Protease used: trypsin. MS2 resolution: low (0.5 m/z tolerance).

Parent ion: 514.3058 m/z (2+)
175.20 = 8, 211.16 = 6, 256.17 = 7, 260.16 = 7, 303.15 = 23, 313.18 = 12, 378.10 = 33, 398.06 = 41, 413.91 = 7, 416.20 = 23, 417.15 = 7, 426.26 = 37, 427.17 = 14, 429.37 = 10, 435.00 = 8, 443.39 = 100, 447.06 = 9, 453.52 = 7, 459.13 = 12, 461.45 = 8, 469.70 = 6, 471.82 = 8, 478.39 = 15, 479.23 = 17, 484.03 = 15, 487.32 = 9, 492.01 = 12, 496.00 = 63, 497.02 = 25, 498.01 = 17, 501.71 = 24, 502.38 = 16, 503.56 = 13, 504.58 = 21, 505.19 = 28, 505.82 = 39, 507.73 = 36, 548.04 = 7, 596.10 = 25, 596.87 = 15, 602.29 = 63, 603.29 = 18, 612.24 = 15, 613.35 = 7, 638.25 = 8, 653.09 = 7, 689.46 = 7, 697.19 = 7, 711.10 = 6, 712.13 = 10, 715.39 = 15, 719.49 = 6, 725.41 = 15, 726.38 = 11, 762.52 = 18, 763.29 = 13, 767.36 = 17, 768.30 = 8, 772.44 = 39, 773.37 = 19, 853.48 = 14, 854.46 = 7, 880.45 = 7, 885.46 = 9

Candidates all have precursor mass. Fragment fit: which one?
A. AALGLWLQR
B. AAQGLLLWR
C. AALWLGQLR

Answer: A

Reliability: high, 99%
Fragment assignments:
- y1, 175.20
- b3, 256.17
- y2, 303.15
- b4, 313.18
- y3, 416.20
- y3 iso1, 417.15
- b5, 426.26
- b5 iso1, 427.17
- y7++, 443.39
- precursor-H2O++, 505.19
- y4, 602.29
- y4 iso1, 603.29
- b6, 612.24
- b6 iso1, 613.35
- y5, 715.39
- b7, 725.41
- y6, 772.44
- y6 iso1, 773.37
- b8, 853.48
- b8 iso1, 854.46
- y7, 885.46